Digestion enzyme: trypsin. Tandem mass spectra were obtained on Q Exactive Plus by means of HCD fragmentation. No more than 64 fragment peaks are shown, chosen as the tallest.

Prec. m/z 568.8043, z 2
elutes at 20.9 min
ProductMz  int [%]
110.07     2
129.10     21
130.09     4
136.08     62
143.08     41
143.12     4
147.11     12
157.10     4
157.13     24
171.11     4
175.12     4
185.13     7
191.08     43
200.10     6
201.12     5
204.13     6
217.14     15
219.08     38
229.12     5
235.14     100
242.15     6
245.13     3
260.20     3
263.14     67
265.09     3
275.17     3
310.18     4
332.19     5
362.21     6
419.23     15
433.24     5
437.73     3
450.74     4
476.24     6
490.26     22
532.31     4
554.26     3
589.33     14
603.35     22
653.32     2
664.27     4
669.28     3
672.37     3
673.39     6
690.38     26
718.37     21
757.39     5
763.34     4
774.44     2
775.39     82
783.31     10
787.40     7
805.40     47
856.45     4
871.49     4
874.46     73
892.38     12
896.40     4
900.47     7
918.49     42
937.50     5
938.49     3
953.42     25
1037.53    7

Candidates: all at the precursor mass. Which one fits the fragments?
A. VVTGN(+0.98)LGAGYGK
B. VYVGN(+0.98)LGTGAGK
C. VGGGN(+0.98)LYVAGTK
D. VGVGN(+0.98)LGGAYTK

B fits best. Matched b and y ions: 3 for A, 16 for B, 3 for C and 3 for D.

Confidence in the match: 0.90
Peak identities: 129.10 [y1-H2O], 130.09 [y1-NH3], 136.08 [imm Y], 143.12 [int. LG-CO], 147.11 [y1], 157.10 [int. VG], 171.11 [int. LG], 201.12 [int. N(+0.98)L-CO], 204.13 [y2], 229.12 [int. N(+0.98)L], 235.14 [a2], 245.13 [b2-H2O], 263.14 [b2], 275.17 [y3], 332.19 [y4], 362.21 [b3], 419.23 [b4], 433.24 [y5], 437.73 [y10++], 490.26 [y6], 603.35 [y7], 718.37 [y8], 757.39 [y9-H2O], 775.39 [y9], 787.40 [b8-H2O], 805.40 [b8], 856.45 [y10-H2O], 874.46 [y10], 1037.53 [y11]